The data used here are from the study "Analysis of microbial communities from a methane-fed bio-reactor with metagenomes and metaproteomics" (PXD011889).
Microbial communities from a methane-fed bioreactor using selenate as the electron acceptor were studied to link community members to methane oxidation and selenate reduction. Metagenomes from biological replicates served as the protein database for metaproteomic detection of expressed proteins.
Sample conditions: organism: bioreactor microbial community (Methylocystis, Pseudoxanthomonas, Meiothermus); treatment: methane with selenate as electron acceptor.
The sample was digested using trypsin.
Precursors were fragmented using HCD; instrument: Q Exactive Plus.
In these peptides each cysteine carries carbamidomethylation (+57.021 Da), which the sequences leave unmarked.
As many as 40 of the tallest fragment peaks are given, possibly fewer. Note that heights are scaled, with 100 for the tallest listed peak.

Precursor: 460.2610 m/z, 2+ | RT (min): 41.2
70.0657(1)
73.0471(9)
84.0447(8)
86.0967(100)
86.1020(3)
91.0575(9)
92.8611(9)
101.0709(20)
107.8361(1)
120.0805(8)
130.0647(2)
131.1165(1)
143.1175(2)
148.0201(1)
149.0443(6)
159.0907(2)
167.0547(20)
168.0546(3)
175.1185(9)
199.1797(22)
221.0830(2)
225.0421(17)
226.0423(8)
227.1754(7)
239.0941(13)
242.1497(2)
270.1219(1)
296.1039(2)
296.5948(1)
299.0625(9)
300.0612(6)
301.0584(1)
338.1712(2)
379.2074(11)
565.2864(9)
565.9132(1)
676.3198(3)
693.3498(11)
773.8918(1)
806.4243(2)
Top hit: LLQWGFR
Confidence: 0.95
Formula: C45H66N12O9
Calculated mass: 918.5076 Da
Error: -0.1 ppm
Matched intensity: 61%
Backbone bonds with an ion: 5 of 6
Precursor neutral mass: 918.507 Da
Peak assignments:
* 84.04 = imm. Q-NH3
* 86.10 = imm. L/I
* 101.07 = imm. Q
* 120.08 = imm. F
* 159.09 = imm. W
* 175.12 = y1
* 199.18 = a2
* 227.18 = b2
* 242.15 = int(LQ)
* 379.21 = y3
* 565.29 = y4
* 676.32 = y5-NH3
* 693.35 = y5
* 806.42 = y6